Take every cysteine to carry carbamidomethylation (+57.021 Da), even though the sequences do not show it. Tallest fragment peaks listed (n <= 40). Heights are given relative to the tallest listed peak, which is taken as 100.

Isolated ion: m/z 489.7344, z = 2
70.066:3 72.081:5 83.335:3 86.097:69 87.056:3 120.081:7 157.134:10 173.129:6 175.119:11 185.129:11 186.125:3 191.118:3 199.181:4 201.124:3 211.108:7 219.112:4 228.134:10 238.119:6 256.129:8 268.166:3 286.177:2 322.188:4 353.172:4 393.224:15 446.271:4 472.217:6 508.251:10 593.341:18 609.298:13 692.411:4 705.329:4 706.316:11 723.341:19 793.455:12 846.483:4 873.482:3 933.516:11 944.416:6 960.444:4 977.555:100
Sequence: [+27.9949]-NLNTDAFR [probable]
Molecular formula: C41H63N13O15
Monoisotopic mass: 977.4567 Da
Intensity explained: 47%
Observed mass: 977.454 Da
Stretches of unproven order: N1-L2
Peak labels:
86.097 Imm-L/I
87.056 Imm-N
120.081 Imm-F
175.119 y1
191.118 internal-AF-CO
219.112 internal-AF
228.134 a2
238.119 b2-H2O
256.129 b2
322.188 y2
353.172 y6-H2O²⁺
393.224 y3
508.251 y4
609.298 y5
705.329 y6-H2O
706.316 y6-NH3
723.341 y6

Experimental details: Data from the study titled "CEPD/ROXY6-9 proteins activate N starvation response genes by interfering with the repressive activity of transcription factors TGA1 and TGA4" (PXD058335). The sample was prepared from Arabidopsis thaliana. Roots labeled with 150 µM biotin for 1 h; streptavidin bead enrichment of biotinylated proteins, SDS-PAGE in-gel trypsin digest, C18 StageTip cleanup; nanoLC-MS/MS on Q Exactive HF, DDA top10 HCD. Experimental condition: strain: Col-0; material: root; treatment: biotin 150 µM, 1 h; extract: streptavidin pull-down of biotinylated proteins. Digestion of the proteins employed trypsin. The mass spectrometer was Q Exactive HF. Multiply charged fragments may be listed at their singly charged m/z, since the data were charge-deconvoluted.